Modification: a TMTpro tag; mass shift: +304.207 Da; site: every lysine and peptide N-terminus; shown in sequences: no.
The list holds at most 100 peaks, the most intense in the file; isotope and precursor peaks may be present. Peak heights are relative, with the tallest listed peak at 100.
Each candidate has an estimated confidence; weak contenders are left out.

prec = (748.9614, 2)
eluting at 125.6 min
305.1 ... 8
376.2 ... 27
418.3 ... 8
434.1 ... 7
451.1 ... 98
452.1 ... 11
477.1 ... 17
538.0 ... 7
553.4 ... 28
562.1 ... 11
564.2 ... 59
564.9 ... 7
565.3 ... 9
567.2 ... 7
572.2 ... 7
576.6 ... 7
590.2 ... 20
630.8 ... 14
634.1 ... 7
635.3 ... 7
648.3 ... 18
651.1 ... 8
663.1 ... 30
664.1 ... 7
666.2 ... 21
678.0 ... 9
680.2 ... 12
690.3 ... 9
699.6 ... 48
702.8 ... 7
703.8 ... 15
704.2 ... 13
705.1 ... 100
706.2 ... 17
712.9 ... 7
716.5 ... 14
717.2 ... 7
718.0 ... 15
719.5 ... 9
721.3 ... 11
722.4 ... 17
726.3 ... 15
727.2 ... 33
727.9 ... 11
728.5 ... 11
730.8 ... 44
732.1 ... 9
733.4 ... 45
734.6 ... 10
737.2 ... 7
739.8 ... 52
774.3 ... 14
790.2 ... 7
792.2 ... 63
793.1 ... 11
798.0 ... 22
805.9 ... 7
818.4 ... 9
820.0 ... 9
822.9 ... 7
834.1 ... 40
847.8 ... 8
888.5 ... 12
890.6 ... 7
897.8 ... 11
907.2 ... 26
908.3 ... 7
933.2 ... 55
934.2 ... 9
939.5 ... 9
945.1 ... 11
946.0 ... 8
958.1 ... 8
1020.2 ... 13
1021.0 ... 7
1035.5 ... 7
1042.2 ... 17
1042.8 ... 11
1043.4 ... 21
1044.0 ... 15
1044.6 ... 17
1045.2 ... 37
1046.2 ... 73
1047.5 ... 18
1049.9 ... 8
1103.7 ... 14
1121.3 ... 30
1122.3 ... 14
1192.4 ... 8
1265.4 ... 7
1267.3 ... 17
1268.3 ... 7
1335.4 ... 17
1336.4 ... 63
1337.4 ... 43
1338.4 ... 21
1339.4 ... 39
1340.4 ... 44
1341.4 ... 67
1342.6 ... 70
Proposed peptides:
1. ATLDEVLK, probability 99%
Chemical formula: C55[13C]14H119N11[15N]4O20; Precursor error: -1.6 ppm; Share of listed intensity explained: 39%; Backbone bonds with an ion: 7 of 7; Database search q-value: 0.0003; Measured neutral mass: 1495.908 Da; Order taken from the database: none
Identified fragments:
705.1	b4
451.1	y1
1046.2	b7
792.2	y4
564.2	y2
933.2	b6
739.8	p-18(2+)
834.1	b5
1121.3	y7
663.1	y3
376.2	b1
907.2	y5
590.2	b3
477.1	b2
706.2	b4 13C
1122.3	y7 13C
1020.2	y6
793.1	y4 13C
562.1	a3
452.1	y1 13C
934.2	b6 13C
664.1	y3 13C
1021.0	y6 13C
908.3	y5 13C
434.1	y1-17
572.2	b3-18

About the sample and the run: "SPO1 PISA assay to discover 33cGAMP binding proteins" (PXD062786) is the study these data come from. The sample comes from Bacillus phage SPO1. Sample conditions: material: phage-infected cell lysate; extract: soluble protein after heat treatment (PISA); multiplexed conditions: buffer control, 3′3′-cGAMP 200 µM, 3′3′-cGG 200 µM; heat gradient 48–58 °C. Protease: trypsin. Precursors were fragmented using CID; instrument: Orbitrap Eclipse. MS2 resolution: low (0.5 m/z tolerance).